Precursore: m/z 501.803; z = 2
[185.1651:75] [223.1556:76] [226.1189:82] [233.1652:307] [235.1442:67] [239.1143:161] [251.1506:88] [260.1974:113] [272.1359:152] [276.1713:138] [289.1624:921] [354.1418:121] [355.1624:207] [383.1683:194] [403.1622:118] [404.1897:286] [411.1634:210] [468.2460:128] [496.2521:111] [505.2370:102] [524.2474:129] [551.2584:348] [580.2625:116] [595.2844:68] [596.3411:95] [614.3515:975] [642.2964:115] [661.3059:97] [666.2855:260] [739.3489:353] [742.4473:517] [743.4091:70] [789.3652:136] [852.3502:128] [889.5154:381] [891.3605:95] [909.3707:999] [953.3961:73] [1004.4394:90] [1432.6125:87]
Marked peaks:
260.1974 → y2 +IK
742.4473 → y6
889.5154 → y7 +F
743.4091 → b6
235.1442 → b4-NH3++
233.1652 → a2
355.1624 → PQE internal
468.2460 → PQEI internal
Likeliest peptide: IFKPQEIK (99%)
Modified residues: none
Formula: C48H79N11O12
Calculated mass: 1001.5910 Da
Share of listed intensity explained: 20%
Backbone bonds with an ion: 3 of 7
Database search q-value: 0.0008
Protein's organism: Saccharomyces cerevisiae
Neutral mass: 1001.591 Da

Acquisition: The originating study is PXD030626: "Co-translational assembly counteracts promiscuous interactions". The sample under study is from Saccharomyces cerevisiae. Sample conditions: material: affinity pull-down eluate. The protease here was trypsin. Analysis was carried out on Orbitrap Fusion Lumos. Fragment peaks have been charge-reduced to 1+ wherever their charge could be determined.